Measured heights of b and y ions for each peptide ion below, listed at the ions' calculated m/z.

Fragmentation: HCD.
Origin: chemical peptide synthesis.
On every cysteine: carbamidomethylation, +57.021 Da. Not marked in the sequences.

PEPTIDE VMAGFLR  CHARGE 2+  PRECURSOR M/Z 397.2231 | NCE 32
(175.12) 160 <y1>
(231.12) 110 <b2>
(288.20) 20 <y2>
(435.27) 20 <y3>
(492.29) 190 <y4>
(563.33) 1000 <y5>
(694.37) 340 <y6>

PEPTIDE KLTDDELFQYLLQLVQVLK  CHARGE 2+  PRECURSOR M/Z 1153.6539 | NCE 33
(147.11) 421 <y1>
(242.19) 368 <b2>
(260.20) 789 <y2>
(343.23) 263 <b3>
(359.27) 526 <y3>
(458.26) 421 <b4>
(487.32) 1000 <y4>
(545.77) 105 <b9^2>
(573.29) 474 <b5>
(586.39) 684 <y5>
(627.31) 421 <b10^2>
(683.85) 421 <b11^2>
(699.48) 632 <y6>
(702.33) 368 <b6>
(740.39) 263 <b12^2>
(804.42) 263 <b13^2>
(815.41) 789 <b7>
(827.53) 474 <y7>
(860.96) 526 <b14^2>
(940.62) 474 <y8>
(962.48) 526 <b8>
(1053.70) 474 <y9>
(1090.54) 737 <b9>
(1216.77) 684 <y10>
(1253.60) 684 <b10>
(1344.82) 579 <y11>
(1366.69) 737 <b11>
(1479.77) 474 <b12>
(1491.89) 526 <y12>
(1604.98) 105 <y13>
(1720.92) 105 <b14>

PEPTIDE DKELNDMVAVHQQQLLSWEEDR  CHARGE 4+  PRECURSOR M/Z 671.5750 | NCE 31
(175.12) 200 <y1>
(187.09) 30 <b3^2>
(244.13) 50 <b2>
(290.15) 100 <y2>
(358.17) 30 <b6^2>
(367.66) 50 <y5^2>
(373.17) 50 <b3>
(411.17) 40 <y6^2>
(419.19) 200 <y3>
(423.69) 30 <b7^2>
(473.22) 60 <b8^2>
(486.26) 50 <b4>
(503.58) 30 <b13^3>
(546.26) 50 <b14^3>
(548.23) 470 <y4>
(558.27) 30 <b10^2>
(583.96) 50 <b15^3>
(600.30) 30 <b5>
(650.66) 70 <b17^3>
(690.83) 60 <b12^2>
(715.33) 240 <b6>
(734.31) 380 <y5>
(754.86) 260 <b13^2>
(784.88) 60 <y12^2>
(818.89) 560 <b14^2>
(821.34) 1000 <y6>
(846.37) 140 <b7>
(869.93) 80 <y14^2>
(875.43) 330 <b15^2>
(919.46) 40 <y15^2>
(931.98) 30 <b16^2>
(934.43) 270 <y7>
(945.43) 50 <b8>
(975.49) 20 <b17^2>
(1016.47) 30 <b9>
(1047.51) 50 <y8>
(1115.54) 40 <b10>
(1252.60) 40 <b11>
(1303.63) 20 <y10>

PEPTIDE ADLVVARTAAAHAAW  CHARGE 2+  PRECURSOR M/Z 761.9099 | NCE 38
(187.07) 50 <b2>
(205.10) 180 <y1>
(276.13) 70 <y2>
(300.16) 310 <b3>
(399.22) 120 <b4>
(413.74) 10 <b8^2>
(449.26) 20 <b9^2>
(484.23) 40 <y4>
(484.78) 30 <b10^2>
(498.29) 30 <b5>
(588.83) 160 <b12^2>
(624.35) 70 <b13^2>
(659.86) 20 <b14^2>
(725.43) 30 <b7>
(897.52) 50 <b9>
(954.49) 10 <y9>
(968.55) 200 <b10>
(1025.53) 40 <y10>
(1039.59) 1000 <b11>
(1124.60) 50 <y11>
(1176.65) 30 <b12>
(1223.66) 20 <y12>

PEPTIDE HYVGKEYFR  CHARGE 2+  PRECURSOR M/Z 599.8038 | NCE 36
(175.12) 260 <y1>
(229.11) 20 <b4^2>
(301.13) 570 <b2>
(322.19) 20 <y2>
(400.20) 50 <b3>
(485.25) 130 <y3>
(531.27) 20 <y8^2>
(614.29) 90 <y4>
(742.39) 50 <y5>
(799.41) 520 <y6>
(898.48) 1000 <y7>
(1061.54) 550 <y8>

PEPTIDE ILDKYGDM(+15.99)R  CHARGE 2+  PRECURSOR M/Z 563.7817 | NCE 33
(175.12) 110 <y1>
(227.18) 360 <b2>
(322.15) 1000 <y2>
(342.20) 210 <b3>
(393.18) 290 <y6^2>
(437.18) 30 <y3>
(450.70) 500 <y7^2>
(470.30) 90 <b4>
(494.20) 480 <y4>
(507.24) 600 <y8^2>
(633.36) 150 <b5>
(657.27) 840 <y5>
(690.38) 20 <b6>
(785.36) 250 <y6>
(805.41) 410 <b7>
(900.39) 790 <y7>
(1013.47) 130 <y8>

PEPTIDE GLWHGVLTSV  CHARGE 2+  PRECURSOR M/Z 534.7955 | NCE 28
(118.09) 350 <y1>
(171.11) 30 <b2>
(205.12) 1000 <y2>
(306.17) 150 <y3>
(382.22) 20 <b7^2>
(419.25) 50 <y4>
(432.74) 60 <b8^2>
(476.26) 40 <b9^2>
(494.25) 110 <b4>
(551.27) 120 <b5>
(650.34) 540 <b6>
(712.40) 10 <y7>
(763.42) 630 <b7>
(864.47) 350 <b8>
(898.48) 40 <y8>
(951.50) 180 <b9>

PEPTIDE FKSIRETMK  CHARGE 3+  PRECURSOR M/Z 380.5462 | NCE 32
(147.11) 580 <y1>
(276.17) 90 <b2>
(278.15) 90 <y2>
(316.70) 10 <b5^2>
(332.68) 20 <y5^2>
(363.20) 20 <b3>
(379.20) 70 <y3>
(381.22) 40 <b6^2>
(389.22) 60 <y6^2>
(431.74) 50 <b7^2>
(432.73) 1000 <y7^2>
(496.78) 480 <y8^2>
(508.24) 40 <y4>
(664.34) 80 <y5>
(761.43) 20 <b6>
(777.43) 70 <y6>
(862.48) 30 <b7>
(864.46) 350 <y7>